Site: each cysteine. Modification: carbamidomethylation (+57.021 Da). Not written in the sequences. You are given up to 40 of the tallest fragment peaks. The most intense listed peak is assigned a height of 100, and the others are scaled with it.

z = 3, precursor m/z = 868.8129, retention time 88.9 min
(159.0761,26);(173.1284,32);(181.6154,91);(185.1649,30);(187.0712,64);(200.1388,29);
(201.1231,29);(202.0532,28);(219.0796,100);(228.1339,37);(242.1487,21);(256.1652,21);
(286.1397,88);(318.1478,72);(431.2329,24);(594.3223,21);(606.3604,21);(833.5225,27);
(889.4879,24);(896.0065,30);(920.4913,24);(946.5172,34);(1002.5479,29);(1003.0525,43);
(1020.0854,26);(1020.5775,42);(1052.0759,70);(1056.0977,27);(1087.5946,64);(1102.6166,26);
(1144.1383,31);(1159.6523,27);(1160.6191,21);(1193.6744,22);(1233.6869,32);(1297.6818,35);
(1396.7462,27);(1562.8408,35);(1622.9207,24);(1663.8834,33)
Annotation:
1160.6191: y9
1297.6818: y10 +H
1396.7462: y11 +V
1622.9207: y13 +LI
896.0065: y15++ +PA
1052.0759: y18++ +PTN
1087.5946: y19++ +A
1144.1383: y20++ +L
1193.6744: y21++ +V
219.0796: b2 +AM[+15.9949]
318.1478: b3 +V
431.2329: b4 +L
1233.6869: y10-CH4SO
1020.0854: y18-CH4SO++
594.3223: int(PTNPAL)
Top candidate: AM[+15.9949]VLAPTNPALIVHQAIM[+15.9949]VLQWR (0.90)
Molecular formula: C118H194N32O30S2
Calculated mass: 2603.4080 Da
Intensity explained: 40%
Protein's organism: Drosophila melanogaster
Measured neutral mass: 2603.417 Da
Order not fixed by the main ion series: A1-M2, P6-N8, P9-A10, Q15-R23

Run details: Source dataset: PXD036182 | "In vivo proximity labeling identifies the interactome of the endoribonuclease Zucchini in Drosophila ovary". Material from Drosophila melanogaster was analysed. Proteins were proteolysed with trypsin. The peptide ions were fragmented by HCD; the mass spectrometer was Orbitrap Eclipse.